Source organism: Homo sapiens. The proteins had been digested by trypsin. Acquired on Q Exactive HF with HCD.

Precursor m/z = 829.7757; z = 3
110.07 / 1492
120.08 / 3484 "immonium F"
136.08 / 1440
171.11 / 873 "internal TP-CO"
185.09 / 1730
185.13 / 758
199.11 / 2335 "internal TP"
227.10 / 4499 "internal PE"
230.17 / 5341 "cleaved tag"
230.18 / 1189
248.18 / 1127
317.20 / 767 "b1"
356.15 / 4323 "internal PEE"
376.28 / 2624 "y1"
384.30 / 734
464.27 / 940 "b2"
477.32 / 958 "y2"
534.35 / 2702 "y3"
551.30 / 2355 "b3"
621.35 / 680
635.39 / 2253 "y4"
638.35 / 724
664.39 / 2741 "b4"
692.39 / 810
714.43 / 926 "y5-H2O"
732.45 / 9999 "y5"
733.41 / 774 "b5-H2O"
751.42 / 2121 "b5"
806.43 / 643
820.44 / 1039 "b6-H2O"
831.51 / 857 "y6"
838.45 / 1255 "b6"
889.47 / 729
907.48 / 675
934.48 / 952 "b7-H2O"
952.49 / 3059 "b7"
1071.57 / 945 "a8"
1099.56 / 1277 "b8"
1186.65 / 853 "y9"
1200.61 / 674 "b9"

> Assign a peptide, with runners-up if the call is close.
[TMT6plex]-SFSLSSNFTTPEEVPTGTK[TMT6plex] [99%]

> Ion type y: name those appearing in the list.
y1, y2, y3, y4, y5, y6 and y9.

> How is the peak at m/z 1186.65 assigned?
The ion observed at m/z 1186.65 is y9. It represents the last 9 residues (PEEVPTGTK), charge 1+.

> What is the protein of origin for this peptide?
Zinc finger protein with KRAB and SCAN domains 1 (ZKSCAN1, P17029), residues 357 to 375.